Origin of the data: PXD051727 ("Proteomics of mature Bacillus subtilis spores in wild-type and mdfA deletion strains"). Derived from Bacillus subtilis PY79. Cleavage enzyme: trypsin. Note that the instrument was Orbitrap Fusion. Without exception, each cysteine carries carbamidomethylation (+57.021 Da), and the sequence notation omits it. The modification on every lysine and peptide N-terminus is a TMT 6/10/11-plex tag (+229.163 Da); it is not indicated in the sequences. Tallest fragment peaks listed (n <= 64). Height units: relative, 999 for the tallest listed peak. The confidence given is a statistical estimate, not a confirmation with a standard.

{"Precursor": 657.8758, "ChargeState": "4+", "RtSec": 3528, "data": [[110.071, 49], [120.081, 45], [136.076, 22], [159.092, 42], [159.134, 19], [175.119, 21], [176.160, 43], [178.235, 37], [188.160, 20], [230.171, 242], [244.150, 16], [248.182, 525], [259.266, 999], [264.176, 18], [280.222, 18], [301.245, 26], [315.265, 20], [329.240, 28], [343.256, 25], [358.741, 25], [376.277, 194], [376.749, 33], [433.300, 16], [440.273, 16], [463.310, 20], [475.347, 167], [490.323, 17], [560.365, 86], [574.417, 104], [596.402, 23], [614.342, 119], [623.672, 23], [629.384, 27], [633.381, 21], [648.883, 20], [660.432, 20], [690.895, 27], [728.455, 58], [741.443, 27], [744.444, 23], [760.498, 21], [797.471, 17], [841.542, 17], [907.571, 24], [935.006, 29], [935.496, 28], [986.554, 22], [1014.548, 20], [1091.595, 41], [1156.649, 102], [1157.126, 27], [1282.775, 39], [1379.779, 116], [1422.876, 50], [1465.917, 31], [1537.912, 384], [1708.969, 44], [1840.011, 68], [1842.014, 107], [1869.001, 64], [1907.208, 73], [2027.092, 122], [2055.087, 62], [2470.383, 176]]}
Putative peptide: KEYWKDGNCWVVK
Confidence: 0.99
Modified residues: only the fixed ones
Theoretical neutral mass: 2627.4705 Da
Matched intensity: 33%
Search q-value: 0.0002
Source protein: Spore coat protein G (cotG, P39801)
Taxon: Bacillus subtilis
Precursor neutral mass: 2627.474 Da
Residues whose order the peaks leave open: K1-E2, W4-K5, G7-N8
Marked peaks: [(1537.912, "b6"), (230.171, "cleaved tag"), (376.277, "y1"), (475.347, "y2"), (2027.092, "a10"), (574.417, "y3"), (1869.001, "b9"), (2055.087, "b10"), (1422.876, "b5"), (1708.969, "b8"), (159.092, "imm(W)"), (1091.595, "y7"), (935.006, "b9^2"), (358.741, "b2^2"), (623.672, "b9^3"), (136.076, "imm(Y)"), (760.498, "y4"), (440.273, "b3^2")]